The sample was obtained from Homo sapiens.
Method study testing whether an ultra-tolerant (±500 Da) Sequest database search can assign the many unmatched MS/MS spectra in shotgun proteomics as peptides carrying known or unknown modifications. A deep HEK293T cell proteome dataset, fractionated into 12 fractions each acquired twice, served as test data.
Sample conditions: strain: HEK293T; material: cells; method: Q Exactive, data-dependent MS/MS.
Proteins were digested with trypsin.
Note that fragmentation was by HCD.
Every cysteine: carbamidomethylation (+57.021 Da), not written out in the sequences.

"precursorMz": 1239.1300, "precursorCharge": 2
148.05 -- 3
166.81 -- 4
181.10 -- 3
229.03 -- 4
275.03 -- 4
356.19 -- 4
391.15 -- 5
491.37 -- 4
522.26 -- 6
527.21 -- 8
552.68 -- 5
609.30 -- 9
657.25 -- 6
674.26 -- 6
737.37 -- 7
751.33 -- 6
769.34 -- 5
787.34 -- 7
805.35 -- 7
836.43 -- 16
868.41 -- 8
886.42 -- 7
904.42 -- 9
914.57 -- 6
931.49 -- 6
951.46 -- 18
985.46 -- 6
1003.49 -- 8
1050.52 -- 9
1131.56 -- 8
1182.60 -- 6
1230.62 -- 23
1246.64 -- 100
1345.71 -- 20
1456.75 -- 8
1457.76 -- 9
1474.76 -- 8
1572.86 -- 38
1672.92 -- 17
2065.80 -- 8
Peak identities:
ion	m/z
y4	522.26
y5	609.30
y6	737.37
y7	836.43
y8	951.46
y9	1050.52
y11	1246.64
y12	1345.71
y14	1572.86
b8	805.35
b9	904.42
b10	1003.49
b11	1131.56
b12	1230.62
y13-NH3	1456.75
b7-H2O	674.26
b8-H2O	787.34
b9-H2O	886.42
b10-H2O	985.46
y13-NH3+i	1457.76
Candidate sequences:
  STTSGEELVVQVPVVDVQSNNFK with an M+1 precursor | 90%
Mods: none | Matched intensity: 73% | Bonds covered: 11 of 22 | Protein: Target of EGR1 protein 1 (TOE1, Q96GM8) | Protein positions: 23-45 | Organism: Homo sapiens | Precursor neutral mass: 2476.245 Da (M+1 peak) | Residues the ladder does not order: S1-L8, P13-V14, N20-K23